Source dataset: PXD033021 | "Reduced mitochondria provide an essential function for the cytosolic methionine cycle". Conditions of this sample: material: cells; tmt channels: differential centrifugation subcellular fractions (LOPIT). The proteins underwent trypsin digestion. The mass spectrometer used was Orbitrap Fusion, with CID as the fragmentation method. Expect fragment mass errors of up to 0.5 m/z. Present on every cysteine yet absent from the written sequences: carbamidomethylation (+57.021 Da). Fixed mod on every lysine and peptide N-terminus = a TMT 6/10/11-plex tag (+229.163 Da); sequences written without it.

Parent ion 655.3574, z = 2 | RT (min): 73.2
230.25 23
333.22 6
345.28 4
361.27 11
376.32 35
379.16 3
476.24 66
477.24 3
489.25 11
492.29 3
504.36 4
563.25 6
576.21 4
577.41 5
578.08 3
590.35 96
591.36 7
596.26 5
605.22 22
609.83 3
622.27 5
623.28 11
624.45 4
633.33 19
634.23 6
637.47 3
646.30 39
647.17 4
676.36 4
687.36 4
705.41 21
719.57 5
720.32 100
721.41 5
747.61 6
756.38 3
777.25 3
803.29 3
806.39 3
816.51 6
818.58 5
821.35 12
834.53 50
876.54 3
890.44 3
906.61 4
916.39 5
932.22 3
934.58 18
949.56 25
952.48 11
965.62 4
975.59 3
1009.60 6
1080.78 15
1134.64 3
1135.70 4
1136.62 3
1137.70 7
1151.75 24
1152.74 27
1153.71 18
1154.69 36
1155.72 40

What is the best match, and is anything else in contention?
MDEDTIK - 99%

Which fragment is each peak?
[(376.32, "y1"), (489.25, "y2"), (590.35, "y3"), (705.41, "y4"), (834.53, "y5"), (949.56, "y6"), (361.27, "b1"), (476.24, "b2"), (605.22, "b3"), (720.32, "b4"), (821.35, "b5"), (934.58, "b6"), (687.36, "y4-H2O"), (816.51, "y5-H2O"), (803.29, "b5-H2O"), (916.39, "b6-H2O"), (333.22, "a1"), (577.41, "a3"), (646.30, "precursor-H2O^2"), (477.24, "b2 M+1"), (591.36, "y3 M+1"), (721.41, "b4 M+1")]

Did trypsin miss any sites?
Missed sites: 0.

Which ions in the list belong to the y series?
y1, y2, y3, y4, y5 and y6.

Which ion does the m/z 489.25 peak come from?
The peak at m/z 489.25 is y2: the last 2 residues (IK), charge 1+.

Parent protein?
Developmentally-regulated G-protein 3 (PAPYR_10559, A0ABQ8U8H5), residues 201 to 207.